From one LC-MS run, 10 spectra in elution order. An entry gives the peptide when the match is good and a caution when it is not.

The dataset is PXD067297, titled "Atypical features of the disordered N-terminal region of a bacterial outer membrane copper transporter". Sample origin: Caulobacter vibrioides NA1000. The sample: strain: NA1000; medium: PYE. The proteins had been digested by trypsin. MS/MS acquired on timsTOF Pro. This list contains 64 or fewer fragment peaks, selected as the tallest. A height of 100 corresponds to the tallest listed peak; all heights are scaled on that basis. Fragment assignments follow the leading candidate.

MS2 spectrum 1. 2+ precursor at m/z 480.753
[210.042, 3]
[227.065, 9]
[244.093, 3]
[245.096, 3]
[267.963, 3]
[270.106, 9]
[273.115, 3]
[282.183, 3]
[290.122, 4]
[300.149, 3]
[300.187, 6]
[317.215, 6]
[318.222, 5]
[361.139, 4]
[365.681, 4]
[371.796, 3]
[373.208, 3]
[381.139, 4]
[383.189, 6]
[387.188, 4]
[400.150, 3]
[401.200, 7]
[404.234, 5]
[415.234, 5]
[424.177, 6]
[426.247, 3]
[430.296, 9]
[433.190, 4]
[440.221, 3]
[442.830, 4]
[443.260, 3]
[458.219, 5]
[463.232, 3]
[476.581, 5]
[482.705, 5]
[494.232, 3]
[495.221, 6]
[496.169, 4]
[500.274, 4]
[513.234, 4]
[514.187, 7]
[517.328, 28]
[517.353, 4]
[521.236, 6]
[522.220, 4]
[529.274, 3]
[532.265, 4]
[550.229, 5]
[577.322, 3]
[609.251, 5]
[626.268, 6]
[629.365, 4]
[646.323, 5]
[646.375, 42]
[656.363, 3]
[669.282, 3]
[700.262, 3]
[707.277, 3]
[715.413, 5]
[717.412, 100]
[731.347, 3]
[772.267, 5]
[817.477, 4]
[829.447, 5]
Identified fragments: 227.065 is b2-NH3, 244.093 is b2, 300.187 is y3-NH3, 317.215 is y3, 401.200 is internal AESI, 430.296 is y4, 514.187 is b5-NH3, 517.328 is y5, 626.268 is b6-H2O, 646.375 is y6, 717.412 is y7
Possible sequences:
  DQAESIVAK (99%)
Modified residues: none
Share of listed intensity explained: 50%
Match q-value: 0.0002
Source protein: N5-carboxyaminoimidazole ribonucleotide synthase (purK, A0A0H3CBG8)

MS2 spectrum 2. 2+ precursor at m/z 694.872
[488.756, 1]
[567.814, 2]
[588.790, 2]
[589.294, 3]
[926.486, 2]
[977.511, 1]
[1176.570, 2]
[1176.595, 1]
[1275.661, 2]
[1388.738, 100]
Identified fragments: 488.756 is y9^2, 588.790 is y11^2, 589.294 is y11^2 13C, 926.486 is b8, 1176.595 is y11, 1275.661 is y12, 1388.738 is prec
Possible sequences:
  LVAEDRLETTGGK (90%)
Modified residues: none
Share of listed intensity explained: 95%
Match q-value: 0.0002
Source protein: ATP-dependent helicase hrpB (CCNA_01243, A0A0H3C8Z1)

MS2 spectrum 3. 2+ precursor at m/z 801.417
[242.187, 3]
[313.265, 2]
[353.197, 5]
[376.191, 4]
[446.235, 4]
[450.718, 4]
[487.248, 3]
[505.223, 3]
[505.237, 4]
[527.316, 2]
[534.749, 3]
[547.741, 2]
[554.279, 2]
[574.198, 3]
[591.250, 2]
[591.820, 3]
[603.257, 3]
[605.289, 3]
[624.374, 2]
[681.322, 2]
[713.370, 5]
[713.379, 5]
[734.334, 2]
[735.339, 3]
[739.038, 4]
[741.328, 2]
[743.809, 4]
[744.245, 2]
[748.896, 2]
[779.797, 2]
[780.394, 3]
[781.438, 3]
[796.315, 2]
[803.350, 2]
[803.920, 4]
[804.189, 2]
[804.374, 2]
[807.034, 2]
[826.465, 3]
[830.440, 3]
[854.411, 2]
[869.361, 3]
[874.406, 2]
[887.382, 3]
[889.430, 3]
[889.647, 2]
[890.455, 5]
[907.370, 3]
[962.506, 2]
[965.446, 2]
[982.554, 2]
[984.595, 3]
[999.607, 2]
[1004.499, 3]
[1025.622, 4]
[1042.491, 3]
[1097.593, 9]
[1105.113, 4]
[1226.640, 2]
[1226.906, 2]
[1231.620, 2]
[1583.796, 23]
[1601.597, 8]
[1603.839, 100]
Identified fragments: 242.187 is b2, 376.191 is y3, 505.237 is y4, 527.316 is b5, 713.379 is b7, 826.465 is b8, 982.554 is b9, 1097.593 is b10, 1226.640 is b11, 1231.620 is y11
Possible sequences:
  KIEGVADIRDESNR (90%)
Modified residues: none
Share of listed intensity explained: 12%
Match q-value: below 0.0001
Source protein: DNA gyrase subunit A (gyrA, A0A0H3C8L4)

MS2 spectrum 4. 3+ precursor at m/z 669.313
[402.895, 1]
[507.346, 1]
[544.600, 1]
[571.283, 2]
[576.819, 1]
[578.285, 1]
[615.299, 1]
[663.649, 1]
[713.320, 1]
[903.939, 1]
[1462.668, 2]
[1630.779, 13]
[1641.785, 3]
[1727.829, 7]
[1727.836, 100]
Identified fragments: 663.649 is prec-NH3^3, 1462.668 is y14, 1630.779 is y16, 1727.836 is y17
Possible sequences:
  YDPPAEGDKDGPNGGYVVR (60%)

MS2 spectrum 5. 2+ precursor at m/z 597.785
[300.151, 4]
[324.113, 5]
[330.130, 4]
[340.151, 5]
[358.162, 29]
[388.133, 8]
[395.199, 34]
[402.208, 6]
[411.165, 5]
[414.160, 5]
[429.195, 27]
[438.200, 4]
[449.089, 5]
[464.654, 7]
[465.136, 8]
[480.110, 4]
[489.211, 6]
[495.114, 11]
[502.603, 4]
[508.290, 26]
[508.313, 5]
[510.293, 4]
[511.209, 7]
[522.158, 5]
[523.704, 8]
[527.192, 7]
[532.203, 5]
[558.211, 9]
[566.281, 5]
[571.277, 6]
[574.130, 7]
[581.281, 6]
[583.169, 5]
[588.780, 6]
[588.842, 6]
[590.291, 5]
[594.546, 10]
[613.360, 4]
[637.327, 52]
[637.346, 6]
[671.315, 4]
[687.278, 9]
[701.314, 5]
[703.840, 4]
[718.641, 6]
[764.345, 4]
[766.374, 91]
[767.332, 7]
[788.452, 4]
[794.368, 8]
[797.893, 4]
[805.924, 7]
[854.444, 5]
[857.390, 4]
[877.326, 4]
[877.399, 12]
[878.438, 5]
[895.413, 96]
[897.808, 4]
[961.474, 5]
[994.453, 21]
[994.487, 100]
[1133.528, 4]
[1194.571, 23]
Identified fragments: 300.151 is b3, 340.151 is internal EVE-H2O, 358.162 is internal EVE, 388.133 is internal EEE, 395.199 is y3, 429.195 is b4, 508.290 is y4, 588.780 is prec-H2O^2, 637.327 is y5, 687.278 is b6, 766.374 is y6, 857.390 is b8, 877.399 is y7-H2O, 895.413 is y7, 994.487 is y8
Possible sequences:
  AEVEEELGYR (99%)
Modified residues: none
Share of listed intensity explained: 62%
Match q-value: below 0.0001
Source protein: GDP-mannose pyrophosphatase (CCNA_03645, A0A0H3CFI3)

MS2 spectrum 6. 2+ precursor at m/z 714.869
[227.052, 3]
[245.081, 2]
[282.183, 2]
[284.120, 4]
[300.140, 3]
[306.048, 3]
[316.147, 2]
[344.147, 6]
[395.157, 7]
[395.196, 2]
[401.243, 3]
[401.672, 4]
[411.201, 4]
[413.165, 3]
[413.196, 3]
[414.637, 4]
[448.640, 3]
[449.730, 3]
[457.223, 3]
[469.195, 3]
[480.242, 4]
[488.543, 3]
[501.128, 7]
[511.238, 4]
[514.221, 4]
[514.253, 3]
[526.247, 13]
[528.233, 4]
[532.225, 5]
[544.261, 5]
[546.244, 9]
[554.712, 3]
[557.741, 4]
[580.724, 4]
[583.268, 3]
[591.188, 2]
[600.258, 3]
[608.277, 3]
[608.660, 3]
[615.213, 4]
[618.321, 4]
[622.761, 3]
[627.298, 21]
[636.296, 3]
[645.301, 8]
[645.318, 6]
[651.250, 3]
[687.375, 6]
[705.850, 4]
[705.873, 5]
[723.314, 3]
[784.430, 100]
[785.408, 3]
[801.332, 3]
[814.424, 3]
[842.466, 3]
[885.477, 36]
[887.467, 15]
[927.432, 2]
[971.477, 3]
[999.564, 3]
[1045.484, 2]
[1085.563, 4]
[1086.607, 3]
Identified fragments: 245.081 is b2, 316.147 is a3, 344.147 is b3, 413.165 is b4-H2O, 526.247 is b5-H2O, 544.261 is b5, 627.298 is b6-H2O, 645.301 is b6, 687.375 is y7, 705.873 is prec-H2O^2, 784.430 is y8, 885.477 is y9
Possible sequences:
  EDVSITPTTAPAAR (90%)
Modified residues: none
Share of listed intensity explained: 52%
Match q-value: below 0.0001
Source protein: DEAD-box RNA helicase-like protein (CCNA_01546, A0A0H3C896)

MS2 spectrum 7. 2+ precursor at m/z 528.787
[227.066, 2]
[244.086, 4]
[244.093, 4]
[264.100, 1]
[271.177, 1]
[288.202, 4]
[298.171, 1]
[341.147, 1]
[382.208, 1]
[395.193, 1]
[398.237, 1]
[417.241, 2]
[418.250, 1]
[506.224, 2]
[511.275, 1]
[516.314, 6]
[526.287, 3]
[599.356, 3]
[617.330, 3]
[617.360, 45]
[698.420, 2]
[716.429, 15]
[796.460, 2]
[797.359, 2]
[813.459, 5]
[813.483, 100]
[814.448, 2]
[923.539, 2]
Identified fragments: 227.066 is b2-NH3, 244.093 is b2, 271.177 is y2-NH3, 288.202 is y2, 341.147 is b3, 398.237 is y7-H2O^2, 417.241 is y3, 516.314 is y4, 526.287 is internal PVTVE, 599.356 is y5-H2O, 617.360 is y5, 698.420 is y6-H2O, 716.429 is y6, 796.460 is y7-NH3, 813.483 is y7, 923.539 is y8-H2O
Possible sequences:
  DQPVTVELR (99%)
Modified residues: none
Share of listed intensity explained: 88%
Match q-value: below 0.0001
Source protein: DUF4139 domain-containing protein (CCNA_01090, A0A0H3C8L8)

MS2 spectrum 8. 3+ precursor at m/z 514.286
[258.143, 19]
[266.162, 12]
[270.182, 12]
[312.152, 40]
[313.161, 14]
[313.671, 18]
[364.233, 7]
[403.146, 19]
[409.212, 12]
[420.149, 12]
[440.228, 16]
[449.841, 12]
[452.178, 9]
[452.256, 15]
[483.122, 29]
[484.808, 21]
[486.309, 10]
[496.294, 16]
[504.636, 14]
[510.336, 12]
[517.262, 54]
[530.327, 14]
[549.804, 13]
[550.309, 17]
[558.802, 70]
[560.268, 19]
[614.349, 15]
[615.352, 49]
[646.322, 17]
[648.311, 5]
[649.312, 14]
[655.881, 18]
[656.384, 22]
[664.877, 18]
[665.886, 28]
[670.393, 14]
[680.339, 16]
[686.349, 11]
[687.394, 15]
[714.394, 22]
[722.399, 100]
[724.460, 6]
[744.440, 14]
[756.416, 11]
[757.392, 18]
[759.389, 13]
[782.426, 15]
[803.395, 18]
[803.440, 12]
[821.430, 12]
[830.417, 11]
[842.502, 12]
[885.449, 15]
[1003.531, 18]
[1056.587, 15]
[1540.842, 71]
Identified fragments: 312.152 is b3, 549.804 is y11-H2O^2, 550.309 is y11-H2O^2 13C, 558.802 is y11^2, 615.352 is y12^2, 655.881 is y13-H2O^2, 656.384 is y13-NH3^2, 664.877 is y13^2, 687.394 is y6, 722.399 is y14^2, 756.416 is y7-H2O, 757.392 is y7-NH3, 885.449 is y9-NH3, 1003.531 is y10, 1540.842 is prec
Possible sequences:
  PDVILTGASGRIEGR (90%)
Modified residues: none
Share of listed intensity explained: 44%
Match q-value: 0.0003
Source protein: Alpha/beta hydrolase family protein (CCNA_01943, A0A0H3C8L2)

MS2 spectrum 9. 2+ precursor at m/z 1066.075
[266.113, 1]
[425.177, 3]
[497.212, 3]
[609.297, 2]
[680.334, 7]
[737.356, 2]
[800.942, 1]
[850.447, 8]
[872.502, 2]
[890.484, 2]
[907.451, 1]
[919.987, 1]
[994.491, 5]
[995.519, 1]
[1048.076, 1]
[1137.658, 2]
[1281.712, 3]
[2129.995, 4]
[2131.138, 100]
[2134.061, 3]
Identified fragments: 425.177 is b4, 609.297 is b6, 680.334 is b7, 737.356 is b8, 850.447 is b9, 872.502 is y8, 907.451 is b10, 994.491 is b11, 1137.658 is y11, 1281.712 is y13, 2131.138 is prec
Possible sequences:
  ATHDALAGIGSPPAPTVEVVTK (90%)
Modified residues: none
Share of listed intensity explained: 89%
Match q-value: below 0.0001
Source protein: ROS/MUCR transcriptional regulator MucR1 (mucR1, A0A0H3C569)

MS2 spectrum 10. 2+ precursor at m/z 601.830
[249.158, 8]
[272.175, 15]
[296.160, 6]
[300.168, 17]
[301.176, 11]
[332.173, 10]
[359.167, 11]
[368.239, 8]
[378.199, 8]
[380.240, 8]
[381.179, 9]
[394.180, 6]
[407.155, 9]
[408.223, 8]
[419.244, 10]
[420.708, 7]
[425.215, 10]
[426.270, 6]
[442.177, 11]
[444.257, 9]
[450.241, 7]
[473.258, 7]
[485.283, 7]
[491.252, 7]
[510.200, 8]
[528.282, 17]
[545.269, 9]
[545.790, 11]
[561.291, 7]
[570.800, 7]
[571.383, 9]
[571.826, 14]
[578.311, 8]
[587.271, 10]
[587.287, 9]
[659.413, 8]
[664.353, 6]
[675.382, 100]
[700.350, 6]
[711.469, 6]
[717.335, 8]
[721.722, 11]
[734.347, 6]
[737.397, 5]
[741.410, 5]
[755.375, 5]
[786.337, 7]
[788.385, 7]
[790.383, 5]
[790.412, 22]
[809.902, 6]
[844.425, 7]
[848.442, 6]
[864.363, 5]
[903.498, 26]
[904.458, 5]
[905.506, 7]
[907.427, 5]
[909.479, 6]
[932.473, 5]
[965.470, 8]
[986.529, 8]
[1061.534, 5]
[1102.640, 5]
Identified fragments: 272.175 is a2, 300.168 is b2, 408.223 is y4, 528.282 is b4, 664.353 is b6-H2O, 675.382 is y7, 790.412 is y8, 903.498 is y9
Possible sequences:
  IWLDPGIGFGK (90%)
Modified residues: none
Share of listed intensity explained: 33%
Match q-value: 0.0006
Source protein: Dihydropteroate synthase (CCNA_03332, A0A0H3CCU6)